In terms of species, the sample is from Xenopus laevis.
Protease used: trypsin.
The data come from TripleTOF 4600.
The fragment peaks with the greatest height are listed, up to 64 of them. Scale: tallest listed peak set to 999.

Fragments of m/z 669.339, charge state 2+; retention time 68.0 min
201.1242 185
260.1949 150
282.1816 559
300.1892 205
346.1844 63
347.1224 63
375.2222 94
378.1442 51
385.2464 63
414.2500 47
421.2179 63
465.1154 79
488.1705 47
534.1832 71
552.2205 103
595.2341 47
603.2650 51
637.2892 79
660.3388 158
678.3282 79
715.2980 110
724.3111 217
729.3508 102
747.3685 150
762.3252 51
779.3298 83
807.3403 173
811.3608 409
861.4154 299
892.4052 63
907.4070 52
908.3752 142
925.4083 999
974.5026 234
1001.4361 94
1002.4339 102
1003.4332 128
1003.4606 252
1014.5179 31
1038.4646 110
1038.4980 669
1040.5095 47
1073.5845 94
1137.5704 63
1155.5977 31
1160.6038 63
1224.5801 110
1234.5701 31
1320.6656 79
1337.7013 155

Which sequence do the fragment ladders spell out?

A neutral mass of 1336.663 Da follows from the precursor at m/z 669.339 with charge 2+.

y ladder from the C-terminus, baseline water + proton = 19.018:
y2 260.1949: +241.1771 = possibly K + L/I
y3 375.2222: +115.0273 = D
y5 637.2892: +262.0670 = possibly D + M(+15.99), or M + M
y6 724.3111: +87.0219 = S
y7 811.3608: +87.0497 = S
y8 925.4083: +114.0475 = N
y ion 1224.5801: +299.1718 = possibly L/I + W
Last y ion to whole peptide (MH+): 113.09 = L/I

Reading the b ions from the N-terminus, with a proton (1.007) as the start:
b2 201.1242: +200.1169 = possibly L/I + S, or T + V
b3 300.1892: +99.0650 = V

b 201.1242 plus y 1224.5801 differs from the neutral mass plus two protons by 87.03 = S
b 300.1892 plus y 925.4083 differs from the neutral mass plus two protons by 113.08 = L/I

From these steps alone: LSVLNSS<262.0670>D<241.1771>. Read L as L or I.

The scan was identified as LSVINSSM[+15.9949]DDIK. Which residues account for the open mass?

262.0670: M[+15.9949]D, 262.062 by calculation
241.1771: IK, 241.179 by calculation
Calculated mass 1336.654 Da; observed 1336.663 Da.

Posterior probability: 0.99
Explained peaks:
  201.1242 b2
  260.1949 y2
  282.1816 b3-H2O
  300.1892 b3
  375.2222 y3
  637.2892 y5
  660.3388 precursor-H2O++
  724.3111 y6
  811.3608 y7
  908.3752 y8-NH3
  925.4083 y8
  1038.4646 y9
  1224.5801 y11